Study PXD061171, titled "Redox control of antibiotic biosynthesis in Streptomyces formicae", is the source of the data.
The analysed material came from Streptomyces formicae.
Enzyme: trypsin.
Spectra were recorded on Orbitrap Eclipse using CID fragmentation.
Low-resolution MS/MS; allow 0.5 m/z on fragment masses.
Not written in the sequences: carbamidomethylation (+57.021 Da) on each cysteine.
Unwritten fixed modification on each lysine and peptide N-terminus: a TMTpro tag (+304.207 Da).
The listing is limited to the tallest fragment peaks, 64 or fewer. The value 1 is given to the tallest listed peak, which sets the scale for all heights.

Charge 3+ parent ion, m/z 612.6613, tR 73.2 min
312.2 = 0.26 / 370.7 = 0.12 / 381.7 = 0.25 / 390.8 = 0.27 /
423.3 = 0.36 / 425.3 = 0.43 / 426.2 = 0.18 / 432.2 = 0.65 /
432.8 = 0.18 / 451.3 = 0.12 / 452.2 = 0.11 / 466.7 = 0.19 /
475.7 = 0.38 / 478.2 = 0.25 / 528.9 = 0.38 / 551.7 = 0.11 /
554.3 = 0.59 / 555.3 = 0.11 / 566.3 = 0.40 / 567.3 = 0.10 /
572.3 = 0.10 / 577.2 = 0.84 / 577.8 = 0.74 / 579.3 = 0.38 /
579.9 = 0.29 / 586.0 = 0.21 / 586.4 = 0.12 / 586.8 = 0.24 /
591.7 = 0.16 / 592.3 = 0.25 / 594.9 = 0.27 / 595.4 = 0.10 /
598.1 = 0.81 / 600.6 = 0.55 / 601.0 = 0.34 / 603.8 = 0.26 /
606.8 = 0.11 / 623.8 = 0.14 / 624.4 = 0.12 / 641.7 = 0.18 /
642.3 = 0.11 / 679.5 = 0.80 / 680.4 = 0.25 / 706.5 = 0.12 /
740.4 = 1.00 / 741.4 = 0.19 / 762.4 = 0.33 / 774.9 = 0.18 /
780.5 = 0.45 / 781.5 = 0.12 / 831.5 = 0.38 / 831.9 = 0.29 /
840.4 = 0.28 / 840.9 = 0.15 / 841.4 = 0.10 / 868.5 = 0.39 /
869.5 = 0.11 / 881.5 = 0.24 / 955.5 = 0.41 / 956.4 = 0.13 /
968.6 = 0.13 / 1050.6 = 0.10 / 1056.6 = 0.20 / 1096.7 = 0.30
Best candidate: FGGITTSQWEIHR, almost certain
Formula: C77[13C]7H127N21[15N]2O23 | Explained intensity: 48% | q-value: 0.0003 | Organism: Streptomyces formicae | Observed mass: 1834.962 Da | Residues the ladder does not order: F1-G3
Interpreted peaks: 312.2 (y2 +HR), 425.3 (y3 +I), 554.3 (y4 +E), 740.4 (y5 +W), 370.7 (y5^2), 868.5 (y6 +Q), 955.5 (y7 +S), 478.2 (y7^2), 1056.6 (y8 +T), 528.9 (y8^2), 579.3 (y9^2 +T), 566.3 (b3 +FGG), 679.5 (b4 +I), 780.5 (b5 +T), 881.5 (b6 +T), 968.6 (b7 +S), 1096.7 (b8 +Q), 642.3 (b9^2 +W), 706.5 (b10^2 +E), 831.5 (b12^2 +IH), 475.7 (b7-18^2), 606.8 (p-18^3), 555.3 (y4 iso1), 567.3 (b3 iso1), 680.4 (b4 iso1), 741.4 (y5 iso1), 781.5 (b5 iso1), 869.5 (y6 iso1), 956.4 (y7 iso1)